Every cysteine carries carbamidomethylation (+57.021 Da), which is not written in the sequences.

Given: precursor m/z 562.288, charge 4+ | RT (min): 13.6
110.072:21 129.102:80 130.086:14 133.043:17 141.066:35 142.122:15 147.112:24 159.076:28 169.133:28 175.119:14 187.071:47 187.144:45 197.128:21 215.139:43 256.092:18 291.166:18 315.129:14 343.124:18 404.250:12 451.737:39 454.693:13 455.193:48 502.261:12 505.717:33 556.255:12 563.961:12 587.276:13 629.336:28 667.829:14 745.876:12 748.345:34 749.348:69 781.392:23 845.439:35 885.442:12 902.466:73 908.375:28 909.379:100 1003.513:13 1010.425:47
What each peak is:
mz,ion
147.112,y(1) +K
902.466,y(8)
451.737,y(8)^2
1003.513,y(9) +T
502.261,y(9)^2
667.829,y(12)^2 +ETT
745.876,y(14)^2 +GV
781.392,y(15)^2 +A
845.439,y(16)^2 +K
563.961,y(16)^3
629.336,y(18)^3 +PV
187.071,b(2) +AD
129.102,y(1)-H2O
130.086,y(1)-NH3
885.442,y(8)-NH3
256.092,b(3)-H2O
343.124,b(4)-H2O
159.076,a(2)
Potential peptides: {"ADSSPVKAGVETTTPSKQSNNK": "strong, 90%"}
Modifications: none
Chemical formula: C92H156N28O37
Calculated monoisotopic mass: 2245.1186 Da
Share of listed intensity explained: 42%
Precursor neutral mass: 2245.123 Da
Stretches of unproven order: A1-D2, P5-V6, G9-V10, E11-T13, P15-N21

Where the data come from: The sample comes from Homo sapiens. Sample conditions: material: right atrium biopsy; clinical group: mitral valve regurgitation; fraction: 9. The protease here was trypsin. How were the spectra acquired? On Q Exactive, using HCD.